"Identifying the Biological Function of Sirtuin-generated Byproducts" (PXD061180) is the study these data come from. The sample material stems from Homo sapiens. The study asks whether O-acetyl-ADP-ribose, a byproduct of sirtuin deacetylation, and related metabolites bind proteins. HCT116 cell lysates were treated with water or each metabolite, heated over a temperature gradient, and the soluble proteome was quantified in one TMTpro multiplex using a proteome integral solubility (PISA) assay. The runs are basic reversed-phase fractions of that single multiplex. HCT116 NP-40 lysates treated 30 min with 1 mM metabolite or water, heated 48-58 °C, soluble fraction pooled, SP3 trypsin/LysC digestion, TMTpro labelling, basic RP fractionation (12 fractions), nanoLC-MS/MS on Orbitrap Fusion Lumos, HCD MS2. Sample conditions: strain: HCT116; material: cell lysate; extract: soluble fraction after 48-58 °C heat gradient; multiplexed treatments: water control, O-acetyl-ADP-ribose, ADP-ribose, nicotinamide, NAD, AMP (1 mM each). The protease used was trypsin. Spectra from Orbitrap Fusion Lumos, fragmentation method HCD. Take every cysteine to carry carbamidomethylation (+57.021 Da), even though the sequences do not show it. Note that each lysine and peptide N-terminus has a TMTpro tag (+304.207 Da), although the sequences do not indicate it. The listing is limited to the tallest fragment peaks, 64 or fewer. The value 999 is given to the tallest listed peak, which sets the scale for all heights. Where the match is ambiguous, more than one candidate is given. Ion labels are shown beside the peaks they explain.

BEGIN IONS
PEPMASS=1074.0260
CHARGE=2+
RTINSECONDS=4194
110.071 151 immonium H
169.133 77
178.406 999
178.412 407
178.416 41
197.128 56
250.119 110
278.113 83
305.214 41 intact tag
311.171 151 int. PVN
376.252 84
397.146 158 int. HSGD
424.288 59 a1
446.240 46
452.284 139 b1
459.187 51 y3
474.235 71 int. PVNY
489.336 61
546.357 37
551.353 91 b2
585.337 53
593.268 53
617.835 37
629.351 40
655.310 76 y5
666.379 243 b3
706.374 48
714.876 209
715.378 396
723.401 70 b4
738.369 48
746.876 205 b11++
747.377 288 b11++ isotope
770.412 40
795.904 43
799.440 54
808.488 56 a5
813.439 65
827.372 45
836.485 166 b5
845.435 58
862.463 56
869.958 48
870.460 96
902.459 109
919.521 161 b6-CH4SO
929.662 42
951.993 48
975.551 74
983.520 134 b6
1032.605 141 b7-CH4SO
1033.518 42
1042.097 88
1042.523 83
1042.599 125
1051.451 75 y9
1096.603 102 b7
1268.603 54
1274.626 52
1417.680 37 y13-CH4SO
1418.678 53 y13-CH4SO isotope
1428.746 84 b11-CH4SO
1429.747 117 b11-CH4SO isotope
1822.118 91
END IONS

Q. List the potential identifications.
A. FVDGLM[Oxidation]IHSGDPVNYY
Chance of being right: 99%
Other candidates: n/a

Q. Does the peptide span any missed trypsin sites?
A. No.